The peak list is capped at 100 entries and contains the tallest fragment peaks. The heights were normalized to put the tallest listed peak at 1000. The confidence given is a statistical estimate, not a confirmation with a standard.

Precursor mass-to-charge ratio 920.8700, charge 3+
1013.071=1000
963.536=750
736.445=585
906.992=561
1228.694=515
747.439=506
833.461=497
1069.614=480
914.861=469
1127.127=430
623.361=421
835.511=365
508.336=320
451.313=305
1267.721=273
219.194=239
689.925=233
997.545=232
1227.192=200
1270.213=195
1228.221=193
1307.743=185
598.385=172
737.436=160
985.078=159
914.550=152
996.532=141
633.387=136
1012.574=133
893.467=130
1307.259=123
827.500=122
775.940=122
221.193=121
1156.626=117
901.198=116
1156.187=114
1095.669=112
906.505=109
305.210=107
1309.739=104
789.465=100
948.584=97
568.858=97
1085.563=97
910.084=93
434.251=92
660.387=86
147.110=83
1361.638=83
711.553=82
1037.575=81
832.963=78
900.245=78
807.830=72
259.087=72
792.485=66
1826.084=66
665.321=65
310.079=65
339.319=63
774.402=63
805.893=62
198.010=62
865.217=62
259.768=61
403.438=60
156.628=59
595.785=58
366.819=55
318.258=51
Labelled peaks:
451.313 → y1
508.336 → y2
623.361 → y3
736.445 → y4
835.511 → y5
948.584 → y6
1095.669 → y7
1267.721 → y9
568.858 → b5++
633.387 → b6++
689.925 → b7++
747.439 → b8++
775.940 → b9++
833.461 → b10++
906.992 → b11++
963.536 → b12++
1013.071 → b13++
1069.614 → b14++
1127.127 → b15++
914.861 → precursor-H2O+++
305.210 → whole tag
ID: (+304.21)-AK(+304.21)QTVEIDGDFLVLDGK(+304.21)
How sure: 99%
PTMs: an iTRAQ 8-plex tag on the N-terminus, an iTRAQ 8-plex tag on K2 and an iTRAQ 8-plex tag on K17; Formula: C103[13C]21H206N29[15N]3O37; Calculated monoisotopic mass: 2759.5837 Da; Precursor mass error: +1.6 ppm; Bond coverage: 12 of 16; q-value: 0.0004; Protein match: Glyceraldehyde-3-phosphate dehydrogenase (GapC1, Q9M7R4); Location: 94-110; Species: Phaeodactylum tricornutum; Order not fixed by the main ion series: A1-V5

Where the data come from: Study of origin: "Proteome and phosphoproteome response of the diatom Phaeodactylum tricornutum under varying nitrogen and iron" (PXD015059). The sample analysed here came from Phaeodactylum tricornutum. Proteins were digested with trypsin. The mass spectrometer used for acquisition was LTQ Orbitrap Velos.